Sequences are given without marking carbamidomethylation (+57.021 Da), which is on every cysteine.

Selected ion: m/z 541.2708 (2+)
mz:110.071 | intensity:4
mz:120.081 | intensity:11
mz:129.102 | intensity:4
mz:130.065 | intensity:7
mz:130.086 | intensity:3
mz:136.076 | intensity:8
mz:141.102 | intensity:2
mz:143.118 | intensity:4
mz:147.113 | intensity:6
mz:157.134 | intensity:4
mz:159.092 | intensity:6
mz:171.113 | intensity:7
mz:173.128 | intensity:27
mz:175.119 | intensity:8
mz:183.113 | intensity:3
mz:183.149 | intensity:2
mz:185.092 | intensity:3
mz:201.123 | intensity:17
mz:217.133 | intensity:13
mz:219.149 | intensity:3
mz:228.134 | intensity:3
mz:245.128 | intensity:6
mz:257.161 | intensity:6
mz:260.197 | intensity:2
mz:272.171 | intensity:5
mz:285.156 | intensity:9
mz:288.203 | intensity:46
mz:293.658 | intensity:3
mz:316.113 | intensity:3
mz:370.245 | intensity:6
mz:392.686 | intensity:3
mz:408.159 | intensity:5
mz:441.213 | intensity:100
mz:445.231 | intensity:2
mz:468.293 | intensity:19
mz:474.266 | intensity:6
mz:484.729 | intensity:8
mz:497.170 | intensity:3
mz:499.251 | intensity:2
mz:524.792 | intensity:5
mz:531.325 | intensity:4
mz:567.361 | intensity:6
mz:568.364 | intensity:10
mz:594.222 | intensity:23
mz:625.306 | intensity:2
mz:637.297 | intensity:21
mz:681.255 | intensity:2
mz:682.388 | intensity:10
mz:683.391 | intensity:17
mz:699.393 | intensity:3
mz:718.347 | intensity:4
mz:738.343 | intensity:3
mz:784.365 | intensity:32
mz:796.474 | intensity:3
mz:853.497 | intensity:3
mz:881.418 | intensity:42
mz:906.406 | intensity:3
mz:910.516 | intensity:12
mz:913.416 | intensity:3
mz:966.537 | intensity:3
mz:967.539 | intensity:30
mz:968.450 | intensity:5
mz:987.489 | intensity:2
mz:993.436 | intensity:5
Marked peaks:
mz,ion
175.119,y1 +R
288.203,y2 +I
474.266,y4 +AD
637.297,y5 +M[Dioxidation]
784.365,y6 +F
392.686,y6++
881.418,y7 +P
441.213,y7++
968.450,y8 +S
484.729,y8++
201.123,b2 +LS
183.113,b2-H2O
173.128,a2
185.092,SP internal
217.133,PF-CO internal
245.128,PF internal
408.159,PFM[Dioxidation] internal
497.170,FM[Dioxidation]AD internal
594.222,PFM[Dioxidation]AD internal
120.081,imm. F
Best match: LSPFM[Dioxidation]ADIR - highly likely
Mods: dioxidation on M5
Formula: C47H76N12O15S
Theoretical neutral mass: 1080.5274 Da
Intensity explained: 61%
Cleavages seen: 7 of 8
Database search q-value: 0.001
Taxon: Homo sapiens
Neutral mass: 1080.527 Da
Residues whose order the peaks leave open: A6-D7

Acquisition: Sample: Homo sapiens. Sample conditions: material: PBMC-derived macrophages; treatment: IFN-gamma; dose: 10 ng/mL; time: 48 h; medium: RPMI-1640 with 5% human serum and M-CSF. Digestion protease: trypsin. The spectra come from Orbitrap Exploris 480, and fragmentation was by HCD.